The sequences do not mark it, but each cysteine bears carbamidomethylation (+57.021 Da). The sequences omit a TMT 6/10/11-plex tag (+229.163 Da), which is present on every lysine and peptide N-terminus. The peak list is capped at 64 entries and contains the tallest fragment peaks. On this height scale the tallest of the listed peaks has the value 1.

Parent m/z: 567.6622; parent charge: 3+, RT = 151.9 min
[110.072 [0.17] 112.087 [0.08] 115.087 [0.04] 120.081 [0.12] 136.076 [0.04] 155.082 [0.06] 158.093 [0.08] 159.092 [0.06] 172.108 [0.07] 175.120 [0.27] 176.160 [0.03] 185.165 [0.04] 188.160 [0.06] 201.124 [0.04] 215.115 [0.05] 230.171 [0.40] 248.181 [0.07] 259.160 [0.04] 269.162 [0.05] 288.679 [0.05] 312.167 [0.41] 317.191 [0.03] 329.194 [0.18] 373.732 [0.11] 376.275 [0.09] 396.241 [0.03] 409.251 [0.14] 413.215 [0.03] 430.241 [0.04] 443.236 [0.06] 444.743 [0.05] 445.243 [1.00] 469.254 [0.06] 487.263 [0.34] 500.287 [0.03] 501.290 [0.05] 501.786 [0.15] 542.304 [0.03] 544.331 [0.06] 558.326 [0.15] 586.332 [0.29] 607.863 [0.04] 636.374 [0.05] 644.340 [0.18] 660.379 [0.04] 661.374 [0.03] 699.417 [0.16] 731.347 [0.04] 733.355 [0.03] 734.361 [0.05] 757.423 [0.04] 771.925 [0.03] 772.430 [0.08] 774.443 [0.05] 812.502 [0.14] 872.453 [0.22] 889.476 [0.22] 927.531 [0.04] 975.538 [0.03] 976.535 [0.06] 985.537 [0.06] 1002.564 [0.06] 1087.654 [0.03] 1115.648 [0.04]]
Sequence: MRSGIDILVGTPGR
Match confidence: 0.99
Mods: only the fixed ones | Monoisotopic mass: 1699.9606 Da | Explained intensity: 73% | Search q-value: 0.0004 | Protein match: Nucleolar RNA helicase 2 (Ddx21, Q9JIK5) | Protein positions: 377-390 | Observed mass: 1699.965 Da | Order taken from the database: M1-R2, S3-G4, P12-G13
Assigned peaks: 112.087 -> imm R-NH3, 155.082 -> int. PG, 158.093 -> y1-NH3, 175.120 -> y1, 215.115 -> y2-NH3, 230.171 -> tag ion, 259.160 -> b2++, 312.167 -> y3-NH3, 329.194 -> y3, 413.215 -> y4-NH3, 430.241 -> y4, 445.243 -> b6++, 469.254 -> y5-H2O, 487.263 -> y5, 500.287 -> b2-NH3, 501.786 -> b7++, 558.326 -> b8++, 586.332 -> y6, 607.863 -> b9++, 636.374 -> b10++, 644.340 -> b4-NH3, 661.374 -> b4, 699.417 -> y7, 757.423 -> b5-NH3, 774.443 -> b5, 812.502 -> y8, 872.453 -> b6-NH3, 889.476 -> b6, 927.531 -> y9, 985.537 -> b7-NH3, 1002.564 -> b7, 1087.654 -> a8, 1115.648 -> b8

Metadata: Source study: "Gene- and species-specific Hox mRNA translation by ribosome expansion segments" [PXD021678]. Origin (species): Mus musculus. The study asks how a stem-loop in the 5' UTR of mouse Hoxa9 mRNA recruits ribosomes through rRNA expansion segment ES9S. RNA-protein complexes were pulled down with 4xS1m-aptamer fusion RNAs (Hoxa9 elements P3 and P4 in C3H/10T1/2 cell lysate; Hoxa9 IRES180 and an unrelated viral IRES in E11.5 embryo lysate) against an aptamer-only control, and quantified by TMT 6plex. The enzyme used for digestion was trypsin. Note that the data were acquired on LTQ Orbitrap Elite with HCD fragmentation.